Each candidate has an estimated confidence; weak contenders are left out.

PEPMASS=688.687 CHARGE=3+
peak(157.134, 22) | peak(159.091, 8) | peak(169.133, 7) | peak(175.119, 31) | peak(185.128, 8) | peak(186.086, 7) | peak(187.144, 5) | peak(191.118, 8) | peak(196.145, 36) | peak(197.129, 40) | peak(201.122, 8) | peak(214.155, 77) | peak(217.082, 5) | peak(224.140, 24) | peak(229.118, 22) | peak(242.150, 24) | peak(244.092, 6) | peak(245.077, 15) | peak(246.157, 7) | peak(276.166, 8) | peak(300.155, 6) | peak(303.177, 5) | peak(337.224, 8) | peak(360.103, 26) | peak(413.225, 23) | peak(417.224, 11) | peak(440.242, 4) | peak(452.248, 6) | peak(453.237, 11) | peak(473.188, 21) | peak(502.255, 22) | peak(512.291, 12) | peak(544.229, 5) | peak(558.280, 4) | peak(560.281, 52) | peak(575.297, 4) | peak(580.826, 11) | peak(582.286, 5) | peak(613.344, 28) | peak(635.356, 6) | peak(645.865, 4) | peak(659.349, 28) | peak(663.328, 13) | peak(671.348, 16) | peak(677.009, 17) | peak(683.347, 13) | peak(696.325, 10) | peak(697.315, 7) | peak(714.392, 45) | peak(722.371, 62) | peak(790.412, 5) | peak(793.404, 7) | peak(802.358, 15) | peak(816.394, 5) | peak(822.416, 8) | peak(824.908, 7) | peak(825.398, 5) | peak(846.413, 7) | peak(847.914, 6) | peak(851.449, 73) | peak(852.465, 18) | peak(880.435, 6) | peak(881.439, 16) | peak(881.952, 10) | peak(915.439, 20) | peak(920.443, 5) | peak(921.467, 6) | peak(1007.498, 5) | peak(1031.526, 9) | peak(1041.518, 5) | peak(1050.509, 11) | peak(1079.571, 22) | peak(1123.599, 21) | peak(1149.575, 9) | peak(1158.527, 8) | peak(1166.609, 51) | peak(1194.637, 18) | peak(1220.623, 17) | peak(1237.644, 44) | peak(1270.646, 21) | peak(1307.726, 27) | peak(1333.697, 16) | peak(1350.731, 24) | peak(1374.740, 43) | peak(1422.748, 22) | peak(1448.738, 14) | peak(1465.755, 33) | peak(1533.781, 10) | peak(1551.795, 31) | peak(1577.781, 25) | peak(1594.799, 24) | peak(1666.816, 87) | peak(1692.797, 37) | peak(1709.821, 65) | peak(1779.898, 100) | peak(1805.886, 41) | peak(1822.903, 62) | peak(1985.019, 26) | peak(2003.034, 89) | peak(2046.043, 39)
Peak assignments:
  175.119 y1
  276.166 y2
  413.225 y3
  512.291 y4
  613.344 y5
  714.392 y6
  851.449 y7
  1079.571 y9
  1166.609 y10
  1237.644 y11
  1350.731 y12
  1465.755 y13
  1594.799 y14
  1709.821 y15
  1822.903 y16
  242.150 b2
  417.224 y7-H2O^2
  1149.575 y10-NH3
  575.297 y10-NH3^2
  1220.623 y11-NH3
  1333.697 y12-NH3
  1448.738 y13-NH3
  1577.781 y14-NH3
  1692.797 y15-NH3
  846.413 y15-H2O^2
  1805.886 y16-NH3
  224.140 b2-H2O
  337.224 b3-H2O
  452.248 b4-H2O
  453.237 b4-NH3
  582.286 b5-NH3
  696.325 b6-H2O
  697.315 b6-NH3
  880.435 b8-H2O
  881.439 b8-NH3
  214.155 a2
  157.134 LA-CO internal
  185.128 LA internal
  201.122 TV internal
  217.082 DE-CO internal
  229.118 ID internal
  245.077 DE internal
  300.155 DLA internal
  360.103 DED internal
  473.188 IDED internal
Best hit: QIIDEDLASGK[+43.0058]HTTVHTR
How sure: 85%
Other candidates: nothing close
PTMs: carbamylation on K11 | Calculated monoisotopic mass: 2063.0396 Da | Backbone bonds with an ion: 15 of 17 | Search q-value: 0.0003 | Neutral mass: 2063.039 Da | Order taken from the database: Q1-I2, G10-K11

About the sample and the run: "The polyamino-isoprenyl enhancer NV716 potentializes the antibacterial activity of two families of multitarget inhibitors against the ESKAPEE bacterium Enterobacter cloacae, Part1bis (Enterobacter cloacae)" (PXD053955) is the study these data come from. Taxonomy: Enterobacter cloacae. Sample conditions: strain: ATCC 23355; material: cell lysate; extract: streptavidin enrichment of click-labelled proteins. enzyme=trypsin. Acquisition was done on Q Exactive Plus. Note that fragments of known charge are reported as if singly charged.